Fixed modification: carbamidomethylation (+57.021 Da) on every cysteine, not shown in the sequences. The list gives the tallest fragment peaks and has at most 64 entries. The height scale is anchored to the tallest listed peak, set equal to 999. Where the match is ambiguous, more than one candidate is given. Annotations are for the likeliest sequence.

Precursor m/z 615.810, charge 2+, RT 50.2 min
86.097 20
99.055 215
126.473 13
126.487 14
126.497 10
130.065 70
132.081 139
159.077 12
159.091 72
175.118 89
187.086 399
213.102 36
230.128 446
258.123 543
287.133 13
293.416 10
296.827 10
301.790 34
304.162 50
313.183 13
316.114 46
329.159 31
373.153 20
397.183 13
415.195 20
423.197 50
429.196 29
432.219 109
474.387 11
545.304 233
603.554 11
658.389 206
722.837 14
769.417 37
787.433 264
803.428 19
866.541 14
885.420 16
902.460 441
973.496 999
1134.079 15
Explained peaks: 175.118 is y1, 304.162 is y2, 432.219 is y3, 545.304 is y4, 658.389 is y5, 787.433 is y6, 902.460 is y7, 973.496 is y8, 258.123 is b2, 329.159 is b3, 287.133 is y2-NH3, 415.195 is y3-NH3, 769.417 is y6-H2O, 885.420 is y7-NH3, 230.128 is a2, 316.114 is internal ADE, 373.153 is internal WAD, 429.196 is internal ADEI, 86.097 is L/I immonium, 159.091 is W immonium
Best hit: AWADEIIQER - 99%
Formula: C54H83N15O18 | Calculated monoisotopic mass: 1229.6041 Da | Matched intensity: 77% | Backbone bonds with an ion: 8 of 9 | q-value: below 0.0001 | From protein: 5'-deoxynucleotidase (SMACR_01136, A0A8S8ZU13) | Residues: 225-234

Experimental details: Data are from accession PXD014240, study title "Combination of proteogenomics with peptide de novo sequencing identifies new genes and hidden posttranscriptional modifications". The specimen is from Sordaria macrospora. Sample conditions: strain: R19027 (wild type); genotype: wild type; genome: PRJNA391581; material: mycelium; time: 7 days; medium: BMM liquid medium; method: trypsin digestion, pH 8. The protein sample was treated with trypsin for digestion.